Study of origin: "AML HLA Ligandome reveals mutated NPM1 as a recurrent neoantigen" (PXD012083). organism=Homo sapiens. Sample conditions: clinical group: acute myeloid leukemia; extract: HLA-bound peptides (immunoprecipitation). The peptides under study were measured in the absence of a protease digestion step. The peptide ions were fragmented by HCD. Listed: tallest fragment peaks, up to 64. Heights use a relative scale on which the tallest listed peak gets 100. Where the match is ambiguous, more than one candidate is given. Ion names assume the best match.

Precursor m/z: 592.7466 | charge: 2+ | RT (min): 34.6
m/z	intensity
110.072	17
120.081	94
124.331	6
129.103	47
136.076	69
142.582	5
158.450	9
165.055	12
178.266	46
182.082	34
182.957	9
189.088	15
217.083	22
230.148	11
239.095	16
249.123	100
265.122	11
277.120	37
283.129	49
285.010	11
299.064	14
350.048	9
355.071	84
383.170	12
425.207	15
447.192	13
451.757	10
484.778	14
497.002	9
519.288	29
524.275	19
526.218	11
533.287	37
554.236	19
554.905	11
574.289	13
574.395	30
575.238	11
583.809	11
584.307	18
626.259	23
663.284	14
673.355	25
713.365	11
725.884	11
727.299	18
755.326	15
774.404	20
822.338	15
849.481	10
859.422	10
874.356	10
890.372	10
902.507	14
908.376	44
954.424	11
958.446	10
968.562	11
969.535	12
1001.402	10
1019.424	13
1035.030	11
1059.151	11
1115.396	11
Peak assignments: Imm-H (110.072) | Imm-F (120.081) | Imm-Y (136.076) | y1 (182.082) | a2 (249.123) | y2-H2O (265.122) | b2 (277.120) | y2 (283.129) | int(SASH) (383.170) | y4 (526.218) | y5 (663.284) | b7-H2O (755.326) | y8-H2O (890.372) | y8 (908.376) | y9-H2O (1019.424)
Best candidate: FESASHNETY, 0.99
Modified residues: none
Molecular formula: C51H69N13O20
Monoisotopic mass: 1183.4782 Da
Share of listed intensity explained: 39%
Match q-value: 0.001
Source protein: Aurora kinase B (AURKB, Q96GD4)
Protein positions: 273-282
Neutral mass: 1183.479 Da
Order not shown by the fragments: F1-E2, S3-S5, N7-E8